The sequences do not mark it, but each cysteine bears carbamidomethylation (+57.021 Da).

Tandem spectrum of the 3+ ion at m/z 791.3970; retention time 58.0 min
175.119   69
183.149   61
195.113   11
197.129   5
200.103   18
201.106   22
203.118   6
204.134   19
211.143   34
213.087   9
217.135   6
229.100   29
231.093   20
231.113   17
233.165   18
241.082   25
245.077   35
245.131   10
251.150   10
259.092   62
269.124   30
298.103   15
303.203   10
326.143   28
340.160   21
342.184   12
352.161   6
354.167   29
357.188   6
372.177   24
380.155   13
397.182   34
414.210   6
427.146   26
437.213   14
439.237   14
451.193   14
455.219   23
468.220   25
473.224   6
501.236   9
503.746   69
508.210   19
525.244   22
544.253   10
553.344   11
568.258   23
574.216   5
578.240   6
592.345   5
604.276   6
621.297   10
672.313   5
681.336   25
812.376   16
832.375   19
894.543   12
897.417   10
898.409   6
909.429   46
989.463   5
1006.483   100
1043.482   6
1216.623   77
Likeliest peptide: EELFGPGNAQLPLPPMLMFDR
ID confidence: high, 99%
Formula: C108H166N26O30S2 | Monoisotopic mass: 2371.1705 Da | Error: -0.5 ppm | Intensity explained: 70% | Bond coverage: 11 of 20 | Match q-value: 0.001 | Protein: 3-hydroxydecanoyl-[acyl-carrier-protein] dehydratase (fabA, A0A9W6LQF4) | Order taken from the database: F4-Q10, P12-L13, F19-D20
Peak assignments:
175.119: y1+
183.149: int(LP-CO)
195.113: int(PP)
200.103: int(AQ)
201.106: int(PM-CO)
211.143: int(LP)
217.135: int(ML-CO)
229.100: int(PM)
241.082: b2-H2O+
245.131: int(ML)
259.092: b2+
269.124: int(PGN)
326.143: int(GPGN)
340.160: int(PGNA)
342.184: int(PML)
354.167: b3-H2O+
372.177: b3+
437.213: y3+
439.237: int(LPPM)
455.219: y7++
468.220: int(PGNAQ)
473.224: int(PMLM)
501.236: b4-H2O+
503.746: y8++
568.258: y4+
681.336: y5+
812.376: y6+
897.417: b9-H2O+
909.429: y7+
989.463: y8-NH3+
1006.483: y8+
1043.482: b10+
1216.623: y10+

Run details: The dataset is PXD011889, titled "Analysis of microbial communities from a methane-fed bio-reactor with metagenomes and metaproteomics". Sample conditions: organism: bioreactor microbial community (Methylocystis, Pseudoxanthomonas, Meiothermus); treatment: methane with selenate as electron acceptor. Digestion of the proteins employed trypsin. Instrument = Q Exactive Plus; fragmentation = HCD.